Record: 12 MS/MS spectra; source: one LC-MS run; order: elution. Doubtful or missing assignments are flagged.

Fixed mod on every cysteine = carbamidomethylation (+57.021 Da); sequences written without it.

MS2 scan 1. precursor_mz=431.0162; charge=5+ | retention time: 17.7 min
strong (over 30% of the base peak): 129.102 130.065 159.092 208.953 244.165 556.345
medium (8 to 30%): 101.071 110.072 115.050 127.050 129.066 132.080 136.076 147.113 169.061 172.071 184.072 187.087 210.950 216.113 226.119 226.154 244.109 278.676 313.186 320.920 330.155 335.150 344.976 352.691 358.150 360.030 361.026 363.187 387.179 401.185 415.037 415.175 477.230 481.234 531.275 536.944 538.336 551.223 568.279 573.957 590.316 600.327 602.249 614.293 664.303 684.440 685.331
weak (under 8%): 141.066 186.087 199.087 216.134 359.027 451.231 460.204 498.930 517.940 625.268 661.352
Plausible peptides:
#1 GGGWGQGGGTHSQWNKPSKPK (99%)
Bonds covered: 12 of 20; Precursor neutral mass: 2150.045 Da
Identified fragments:
- Q immonium, 101.071
- H immonium, 110.072
- b2, 115.050
- y1-H2O, 129.102
- y1, 147.113
- W immonium, 159.092
- b3, 172.071
- y2-H2O, 226.154
- y2, 244.165
- y5 2+, 278.676
- internal KPS, 313.186
- a4, 330.155
- b4, 358.150
- a5, 387.179
- b5, 415.175
- y13 3+, 498.930
- y14 3+, 517.940
- y15 3+, 536.944
- y5-H2O, 538.336
- y5, 556.345
- y10 2+, 600.327
- y6, 684.440

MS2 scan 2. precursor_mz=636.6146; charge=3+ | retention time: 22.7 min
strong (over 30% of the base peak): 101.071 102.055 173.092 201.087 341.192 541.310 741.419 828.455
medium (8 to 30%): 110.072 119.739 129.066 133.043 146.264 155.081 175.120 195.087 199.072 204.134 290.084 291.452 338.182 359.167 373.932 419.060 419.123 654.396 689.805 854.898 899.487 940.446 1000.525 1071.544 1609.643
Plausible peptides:
#1 AEQCCEETASSISLHGK as its M+1 isotope (90%)
Bonds covered: 9 of 16; Precursor neutral mass: 1906.822 Da (M+1 peak)
Identified fragments:
- Q immonium, 101.071
- E immonium, 102.055
- H immonium, 110.072
- C(cam) immonium, 133.043
- a2, 173.092
- internal HG, 195.087
- b2, 201.087
- y2, 204.134
- internal SLH, 338.182
- y3, 341.192
- internal CEE, 419.123
- y5, 541.310
- y6, 654.396
- y7, 741.419
- y8, 828.455
- y9, 899.487
- y10, 1000.525

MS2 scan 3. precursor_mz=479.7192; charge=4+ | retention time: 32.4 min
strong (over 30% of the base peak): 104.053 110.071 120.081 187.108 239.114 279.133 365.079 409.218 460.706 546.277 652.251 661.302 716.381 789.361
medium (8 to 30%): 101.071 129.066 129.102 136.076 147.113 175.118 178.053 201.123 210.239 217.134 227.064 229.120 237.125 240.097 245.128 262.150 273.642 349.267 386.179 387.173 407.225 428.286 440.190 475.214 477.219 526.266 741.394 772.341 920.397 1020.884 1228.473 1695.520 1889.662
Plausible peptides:
#1 (carb)-QQTHMLDVMQDHFSR (99%)
Bonds covered: 7 of 14; Precursor neutral mass: 1914.848 Da
Identified fragments:
- Q immonium, 101.071
- M immonium, 104.053
- H immonium, 110.071
- F immonium, 120.081
- y1, 175.118
- internal LD-CO, 201.123
- internal LD, 229.120
- internal TH, 239.114
- y2, 262.150
- y4 2+, 273.642
- y6-H2O 2+, 386.179
- y3, 409.218
- b7-H2O 2+, 440.190
- y7 2+, 460.706
- precursor-H2O 4+, 475.214
- y4, 546.277
- b5-NH3, 652.251
- y5, 661.302
- y6-NH3, 772.341
- y6, 789.361
- y7, 920.397

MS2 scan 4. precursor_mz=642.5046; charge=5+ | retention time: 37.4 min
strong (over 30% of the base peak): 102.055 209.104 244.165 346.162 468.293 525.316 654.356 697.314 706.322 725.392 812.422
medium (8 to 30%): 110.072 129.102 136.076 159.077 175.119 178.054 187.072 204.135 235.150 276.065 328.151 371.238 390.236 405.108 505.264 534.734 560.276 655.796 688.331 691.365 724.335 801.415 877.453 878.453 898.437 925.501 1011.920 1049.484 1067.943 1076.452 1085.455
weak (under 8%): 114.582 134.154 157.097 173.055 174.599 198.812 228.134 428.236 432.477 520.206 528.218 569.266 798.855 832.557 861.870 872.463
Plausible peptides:
#1 AHHPTSQHGDLETPSSGDEGEILSAEGPPVR as its M+1 isotope (90%)
Bonds covered: 14 of 30; Precursor neutral mass: 3207.487 Da (M+1 peak)
Identified fragments:
- E immonium, 102.055
- H immonium, 110.072
- internal SA, 159.077
- internal GD, 173.055
- y1, 175.119
- internal EG, 187.072
- b2, 209.104
- b3-H2O, 328.151
- b3, 346.162
- y3, 371.238
- y4, 468.293
- y5, 525.316
- b10 2+, 534.734
- y6, 654.356
- b12 2+, 655.796
- b13-H2O 2+, 697.314
- b13 2+, 706.322
- y7, 725.392
- y8, 812.422
- b17-NH3 2+, 861.870
- y9, 925.501
- b20-H2O 2+, 1011.920
- b21-H2O 2+, 1076.452
- b21 2+, 1085.455

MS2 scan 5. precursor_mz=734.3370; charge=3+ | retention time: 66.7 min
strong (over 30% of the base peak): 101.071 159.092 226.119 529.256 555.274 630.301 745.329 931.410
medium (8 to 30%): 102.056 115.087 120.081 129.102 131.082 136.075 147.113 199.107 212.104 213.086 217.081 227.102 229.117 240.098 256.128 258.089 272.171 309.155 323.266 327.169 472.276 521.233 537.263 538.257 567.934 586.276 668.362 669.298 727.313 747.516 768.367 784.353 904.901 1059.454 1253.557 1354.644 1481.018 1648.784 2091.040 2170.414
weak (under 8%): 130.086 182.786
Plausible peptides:
#1 LDPQTLDTEQQWDTPCPR as its M+1 isotope (90%)
Bonds covered: 9 of 17; Precursor neutral mass: 2199.989 Da (M+1 peak)
Identified fragments:
- Q immonium, 101.071
- E immonium, 102.056
- W immonium, 159.092
- internal TP, 199.107
- internal DP, 213.086
- internal DT, 217.081
- internal PQ, 226.119
- b2, 229.117
- internal PC, 258.089
- y2, 272.171
- y8-H2O 2+, 521.233
- y4, 529.256
- b5-H2O, 537.263
- b5-NH3, 538.257
- b5, 555.274
- y5, 630.301
- b6, 668.362
- y6-H2O, 727.313
- y6, 745.329
- y7, 931.410
- y8, 1059.454

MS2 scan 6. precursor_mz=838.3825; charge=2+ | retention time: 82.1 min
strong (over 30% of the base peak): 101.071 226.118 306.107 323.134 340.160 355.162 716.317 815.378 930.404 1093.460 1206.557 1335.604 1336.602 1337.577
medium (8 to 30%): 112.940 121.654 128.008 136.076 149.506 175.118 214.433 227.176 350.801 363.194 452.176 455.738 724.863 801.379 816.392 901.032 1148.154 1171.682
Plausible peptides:
#1 NPQELYDVYCFAR as its M+1 isotope (90%)
Bonds covered: 7 of 12; Precursor neutral mass: 1674.750 Da (M+1 peak)
Identified fragments:
- Q immonium, 101.071
- Y immonium, 136.076
- y1, 175.118
- internal PQ, 226.118
- b3-NH3, 323.134
- b3, 340.160
- internal PQE, 355.162
- b4-NH3, 452.176
- y5, 716.317
- y6, 815.378
- y7, 930.404
- y8, 1093.460
- y9, 1206.557
- y10, 1335.604
- y10 isotope, 1336.602

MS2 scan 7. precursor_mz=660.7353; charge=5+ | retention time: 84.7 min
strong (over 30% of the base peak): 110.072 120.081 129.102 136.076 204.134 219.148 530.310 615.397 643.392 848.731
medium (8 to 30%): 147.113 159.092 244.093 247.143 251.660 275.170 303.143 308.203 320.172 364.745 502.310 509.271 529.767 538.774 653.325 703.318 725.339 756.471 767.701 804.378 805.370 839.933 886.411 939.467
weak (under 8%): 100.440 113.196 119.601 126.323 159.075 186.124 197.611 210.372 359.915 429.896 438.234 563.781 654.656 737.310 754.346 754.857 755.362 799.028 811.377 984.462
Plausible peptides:
#1 YRPLILDQWQHVELSDGTAHTITDAYAGK as its M+1 isotope (90%)
Bonds covered: 15 of 28; Precursor neutral mass: 3298.640 Da (M+1 peak)
Identified fragments:
- H immonium, 110.072
- y1-H2O, 129.102
- Y immonium, 136.076
- y1, 147.113
- internal GT, 159.075
- W immonium, 159.092
- y2-H2O, 186.124
- y2, 204.134
- internal DQ, 244.093
- y3, 275.170
- b2-NH3, 303.143
- b2, 320.172
- y4, 438.234
- a4, 502.310
- y5, 509.271
- y10-H2O 2+, 529.767
- b4, 530.310
- y10 2+, 538.774
- a5, 615.397
- b5, 643.392
- y13 2+, 653.325
- y7, 725.339
- y15 2+, 754.346
- b6, 756.471
- b13 2+, 839.933
- y9, 939.467
- y19-H2O 2+, 984.462

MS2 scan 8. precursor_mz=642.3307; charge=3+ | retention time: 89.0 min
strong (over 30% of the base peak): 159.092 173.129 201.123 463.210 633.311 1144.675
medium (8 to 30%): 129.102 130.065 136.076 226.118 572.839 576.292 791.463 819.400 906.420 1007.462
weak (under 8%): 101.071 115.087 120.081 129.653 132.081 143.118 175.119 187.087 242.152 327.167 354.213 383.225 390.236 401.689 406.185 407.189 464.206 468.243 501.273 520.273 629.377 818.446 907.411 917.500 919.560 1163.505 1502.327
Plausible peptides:
#1 DKYILQGVTSWGLGCAR as its M+1 isotope (90%)
Bonds covered: 11 of 16; Precursor neutral mass: 1923.970 Da (M+1 peak)
Identified fragments:
- Q immonium, 101.071
- Y immonium, 136.076
- W immonium, 159.092
- internal VT-CO, 173.129
- y1, 175.119
- internal VT, 201.123
- b2-H2O, 226.118
- internal YIL, 390.236
- y7-NH3 2+, 401.689
- y3, 406.185
- b3, 407.189
- y4, 463.210
- b9-NH3 2+, 501.273
- b4, 520.273
- y5, 576.292
- y6, 633.311
- b7, 818.446
- y7, 819.400
- y8, 906.420
- b8, 917.500
- y9, 1007.462

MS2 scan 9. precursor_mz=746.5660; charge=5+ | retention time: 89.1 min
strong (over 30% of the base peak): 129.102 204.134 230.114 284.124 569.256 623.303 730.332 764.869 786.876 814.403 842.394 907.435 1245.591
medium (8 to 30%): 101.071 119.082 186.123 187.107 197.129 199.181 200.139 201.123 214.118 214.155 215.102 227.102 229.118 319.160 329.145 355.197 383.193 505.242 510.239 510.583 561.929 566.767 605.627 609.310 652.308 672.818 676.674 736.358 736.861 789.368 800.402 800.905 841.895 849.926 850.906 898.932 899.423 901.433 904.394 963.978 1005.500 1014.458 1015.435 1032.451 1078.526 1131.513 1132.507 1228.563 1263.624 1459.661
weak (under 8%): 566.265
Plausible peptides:
#1 ILKDHNCHNLPEGVADLTQIDVNVQDHFWDGK as its M+1 isotope (90%)
Bonds covered: 20 of 31; Precursor neutral mass: 3727.794 Da (M+1 peak)
Identified fragments:
- Q immonium, 101.071
- y1-H2O, 129.102
- y2-H2O, 186.123
- y2-NH3, 187.107
- a2, 199.181
- internal DL-CO, 201.123
- y2, 204.134
- internal VN, 214.118
- internal DV, 215.102
- internal PE, 227.102
- internal DL, 229.118
- internal TQ, 230.114
- internal PEG, 284.124
- y3, 319.160
- internal DVN, 329.145
- internal PEGV, 383.193
- y4, 505.242
- y9 2+, 566.265
- b9 2+, 566.767
- internal PEGVAD, 569.256
- b10 2+, 623.303
- y5, 652.308
- y11 2+, 672.818
- b18 3+, 676.674
- y12 2+, 730.332
- b12 2+, 736.358
- b12 2+ isotope, 736.861
- b13 2+, 764.869
- y13 2+, 786.876
- y6, 789.368
- b14 2+, 814.403
- y14-H2O 2+, 841.895
- y14-NH3 2+, 842.394
- b15 2+, 849.926
- y14 2+, 850.906
- b16-NH3 2+, 898.932
- y15 2+, 901.433
- y7, 904.394
- b16 2+, 907.435
- b17 2+, 963.978
- b18-H2O 2+, 1005.500
- y8-NH3, 1015.435
- y8, 1032.451
- b19 2+, 1078.526
- y9, 1131.513
- y9 isotope, 1132.507
- y12, 1459.661

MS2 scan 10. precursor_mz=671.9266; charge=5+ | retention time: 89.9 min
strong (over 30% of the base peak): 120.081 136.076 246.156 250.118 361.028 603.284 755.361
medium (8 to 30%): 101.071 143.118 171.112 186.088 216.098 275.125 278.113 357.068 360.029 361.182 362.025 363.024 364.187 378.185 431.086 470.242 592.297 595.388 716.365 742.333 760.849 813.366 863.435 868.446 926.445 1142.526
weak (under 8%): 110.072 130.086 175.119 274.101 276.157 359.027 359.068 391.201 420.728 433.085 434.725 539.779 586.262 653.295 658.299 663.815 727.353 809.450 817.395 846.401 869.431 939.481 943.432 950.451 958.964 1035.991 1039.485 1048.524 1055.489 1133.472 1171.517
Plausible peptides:
#1 HHLGFYIANSEGLSSNCHGLLGQFLNQDAR (90%)
Bonds covered: 14 of 29; Precursor neutral mass: 3354.597 Da
Identified fragments:
- Q immonium, 101.071
- H immonium, 110.072
- F immonium, 120.081
- Y immonium, 136.076
- internal LG-CO, 143.118
- internal LG, 171.112
- y1, 175.119
- internal AN, 186.088
- y2, 246.156
- internal SEG, 274.101
- b2, 275.125
- y3, 361.182
- b6 2+, 378.185
- b7 2+, 434.725
- b8 2+, 470.242
- y5-NH3, 586.262
- b5, 592.297
- y5, 603.284
- b12 2+, 663.815
- y6, 716.365
- b6, 755.361
- y7-NH3, 846.401
- y7, 863.435
- b7, 868.446
- b8, 939.481
- y17-NH3 2+, 950.451
- y17 2+, 958.964
- y9, 1048.524

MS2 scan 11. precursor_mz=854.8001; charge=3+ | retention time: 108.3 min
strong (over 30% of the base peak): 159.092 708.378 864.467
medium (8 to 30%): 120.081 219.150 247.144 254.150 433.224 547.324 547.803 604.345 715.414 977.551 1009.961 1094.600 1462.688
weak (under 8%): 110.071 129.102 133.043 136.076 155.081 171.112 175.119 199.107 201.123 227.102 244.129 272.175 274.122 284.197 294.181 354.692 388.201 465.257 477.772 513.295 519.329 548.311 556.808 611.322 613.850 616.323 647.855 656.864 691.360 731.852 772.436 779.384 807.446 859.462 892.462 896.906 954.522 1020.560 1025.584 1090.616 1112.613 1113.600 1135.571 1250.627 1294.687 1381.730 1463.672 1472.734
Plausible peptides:
#1 PGVPPVPAPAAASLSCLLGVPGGPRPQ (99%)
Bonds covered: 12 of 26; Precursor neutral mass: 2561.378 Da
Identified fragments:
- C(cam) immonium, 133.043
- b2, 155.081
- internal LG, 171.112
- internal SL, 201.123
- y2-NH3, 227.102
- y2, 244.129
- b3, 254.150
- internal CL, 274.122
- internal LLG, 284.197
- internal VPP, 294.181
- y7 2+, 354.692
- internal PGGPR, 465.257
- a6, 519.329
- b6, 547.324
- y6, 611.322
- y7, 708.378
- b8, 715.414
- y8, 807.446
- y9, 864.467
- y10, 977.551
- b12, 1025.584
- b13-H2O, 1094.600
- b13, 1112.613

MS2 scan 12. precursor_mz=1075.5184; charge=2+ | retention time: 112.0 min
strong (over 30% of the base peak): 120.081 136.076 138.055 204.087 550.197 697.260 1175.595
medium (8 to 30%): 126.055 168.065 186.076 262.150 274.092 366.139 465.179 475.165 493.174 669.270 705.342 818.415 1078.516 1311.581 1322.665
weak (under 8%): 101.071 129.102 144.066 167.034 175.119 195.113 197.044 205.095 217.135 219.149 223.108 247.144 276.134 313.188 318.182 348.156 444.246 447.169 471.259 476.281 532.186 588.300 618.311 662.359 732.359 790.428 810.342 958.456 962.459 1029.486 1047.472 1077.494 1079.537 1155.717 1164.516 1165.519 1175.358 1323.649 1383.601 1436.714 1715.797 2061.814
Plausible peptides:
#1 QMSYGFLFPPYLSSSPEAK as its M+1 isotope (75%)
#2 Q(deam)MSYGFLFPPYLSSSPEAK (15%)
The extra dalton could be deamidation or an isotope peak.
Precursor neutral mass: 2149.022 Da (M+1 peak)
Identified fragments for the leading candidate:
- a1, 101.071
- F immonium, 120.081
- y1-H2O, 129.102
- Y immonium, 136.076
- internal PP, 195.113
- internal GFL, 318.182
- y4, 444.246
- internal PPYL, 471.259
- b4-NH3, 493.174
- b5-NH3, 550.197
- y11 2+, 588.300
- y6, 618.311
- b6-NH3, 697.260
- y7, 705.342
- y11, 1175.595
- y12, 1322.665

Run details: Source species: Homo sapiens. Sample conditions: material: cerebrospinal fluid; method: label-free nanoLC-MS/MS, Q Exactive DDA Top12. Fragmentation method: HCD.